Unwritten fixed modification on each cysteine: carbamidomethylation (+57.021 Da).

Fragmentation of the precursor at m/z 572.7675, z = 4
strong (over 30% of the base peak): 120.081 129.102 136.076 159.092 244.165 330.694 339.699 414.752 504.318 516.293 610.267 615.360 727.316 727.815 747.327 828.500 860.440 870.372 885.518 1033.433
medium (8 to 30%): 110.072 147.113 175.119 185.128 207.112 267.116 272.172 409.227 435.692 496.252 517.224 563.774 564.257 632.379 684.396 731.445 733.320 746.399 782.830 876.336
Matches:
  SGIHTPLESFWYHDMENPK (prob. 90%)
PTMs: none | Elemental formula: C104H146N26O31S | Theoretical neutral mass: 2287.0368 Da | From protein: Biotinidase (BTD, P43251)
Fragment ions:
120.08,Imm-F
159.09,Imm-W
136.08,Imm-Y
870.37,y7
244.17,y2
727.82,y11^2+ isotope
129.10,y1-18
610.27,y9^2+
727.32,y11^2+
1033.43,y8
110.07,Imm-H
435.69,y7^2+
496.25,b5
733.32,y6
147.11,y1
782.83,y12-18^2+
517.22,y8^2+

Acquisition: Organism of origin: Homo sapiens. MS/MS fragmentation: HCD.